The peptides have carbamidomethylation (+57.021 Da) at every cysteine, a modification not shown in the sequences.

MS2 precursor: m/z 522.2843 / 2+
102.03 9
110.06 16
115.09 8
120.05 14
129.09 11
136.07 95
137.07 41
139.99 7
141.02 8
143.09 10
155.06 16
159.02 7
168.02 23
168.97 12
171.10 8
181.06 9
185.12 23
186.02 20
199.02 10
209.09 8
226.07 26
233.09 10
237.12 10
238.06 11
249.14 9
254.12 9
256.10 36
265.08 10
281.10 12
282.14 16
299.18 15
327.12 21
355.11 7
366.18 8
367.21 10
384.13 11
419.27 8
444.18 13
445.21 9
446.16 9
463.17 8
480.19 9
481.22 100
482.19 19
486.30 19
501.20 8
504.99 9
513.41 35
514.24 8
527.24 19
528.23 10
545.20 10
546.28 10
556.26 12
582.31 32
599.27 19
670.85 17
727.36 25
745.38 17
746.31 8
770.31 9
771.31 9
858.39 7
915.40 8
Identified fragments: 155.06 y1 | 256.10 y2 | 384.13 y3 | 481.22 y4 | 582.31 y5 | 745.38 y6 | 858.39 y7 | 915.40 y8 | 186.02 b2 | 299.18 b3 | 238.06 y2-H2O | 366.18 y3-H2O | 463.17 y4-H2O | 727.36 y6-H2O | 168.02 b2-H2O | 281.10 b3-H2O | 282.14 b3-NH3 | 444.18 b4-H2O | 545.20 b5-H2O | 770.31 b7-H2O | 513.41 parent-H2O++ | 136.07 immonium Y | 482.19 y4 isotope | 746.31 y6 isotope
Proposed peptide: QGLYTPQTK(+8) (high)
Precursor mass error: +0.2 ppm | Measured neutral mass: 1042.554 Da

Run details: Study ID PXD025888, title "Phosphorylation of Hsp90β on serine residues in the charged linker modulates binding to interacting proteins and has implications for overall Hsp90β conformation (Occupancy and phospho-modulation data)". Species of origin: Homo sapiens. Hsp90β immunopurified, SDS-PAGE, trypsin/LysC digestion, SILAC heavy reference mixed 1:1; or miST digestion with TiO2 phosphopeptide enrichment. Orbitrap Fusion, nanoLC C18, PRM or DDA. Which instrument? Orbitrap Fusion. Fragment masses are of low resolution, good to about 0.5 m/z.